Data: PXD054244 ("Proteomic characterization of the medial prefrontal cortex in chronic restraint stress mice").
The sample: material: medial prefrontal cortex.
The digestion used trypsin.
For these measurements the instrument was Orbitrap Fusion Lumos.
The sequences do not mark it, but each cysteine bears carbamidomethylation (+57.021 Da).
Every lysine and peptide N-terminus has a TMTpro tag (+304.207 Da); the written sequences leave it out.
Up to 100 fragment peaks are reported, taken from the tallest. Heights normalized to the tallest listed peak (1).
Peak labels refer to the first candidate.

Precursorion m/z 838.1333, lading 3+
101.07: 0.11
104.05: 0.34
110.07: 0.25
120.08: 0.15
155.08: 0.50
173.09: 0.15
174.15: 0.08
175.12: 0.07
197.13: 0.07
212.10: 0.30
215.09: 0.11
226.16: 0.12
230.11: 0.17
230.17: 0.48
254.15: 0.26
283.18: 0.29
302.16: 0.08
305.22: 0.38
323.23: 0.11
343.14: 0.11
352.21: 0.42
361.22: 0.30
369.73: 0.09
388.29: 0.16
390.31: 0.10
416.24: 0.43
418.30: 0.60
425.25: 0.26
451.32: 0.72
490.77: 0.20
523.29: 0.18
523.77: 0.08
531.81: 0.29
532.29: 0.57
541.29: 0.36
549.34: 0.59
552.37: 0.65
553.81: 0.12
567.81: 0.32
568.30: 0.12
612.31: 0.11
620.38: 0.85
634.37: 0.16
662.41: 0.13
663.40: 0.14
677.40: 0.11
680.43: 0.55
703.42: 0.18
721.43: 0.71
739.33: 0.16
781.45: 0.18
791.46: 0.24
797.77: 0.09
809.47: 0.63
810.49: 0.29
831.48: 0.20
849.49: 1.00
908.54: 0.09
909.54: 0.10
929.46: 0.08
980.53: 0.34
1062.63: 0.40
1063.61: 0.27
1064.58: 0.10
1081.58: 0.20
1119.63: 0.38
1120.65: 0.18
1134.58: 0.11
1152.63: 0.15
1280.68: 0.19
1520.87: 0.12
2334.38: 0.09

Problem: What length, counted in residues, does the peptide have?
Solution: It contains 19 residues.

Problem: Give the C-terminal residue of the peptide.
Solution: K = lysine.

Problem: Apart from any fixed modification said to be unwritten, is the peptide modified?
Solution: The answer is no.

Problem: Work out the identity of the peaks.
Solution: 451.32: y1, 552.37: y2, 680.43: y3, 809.47: y4, 908.54: y5, 1062.63: y7, 531.81: y7++, 1119.63: y8, 418.30: b1, 549.34: b2, 620.38: b3, 721.43: b4, 849.49: b5, 980.53: b6, 1081.58: b7, 1152.63: b8, 1280.68: b10, 662.41: y3-H2O, 663.40: y3-NH3, 791.46: y4-H2O, 703.42: b4-H2O, 831.48: b5-H2O, 1134.58: b8-H2O, 390.31: a1, 155.08: GP internal, 173.09: AT internal, 212.10: GPG internal, 230.11: TQ internal, 254.15: PGV internal, 101.07: imm Q, 104.05: imm M, 305.22: cleaved tag

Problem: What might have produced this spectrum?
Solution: LMATQMTAAGLGPGVEQTK
Assignment confidence: 99%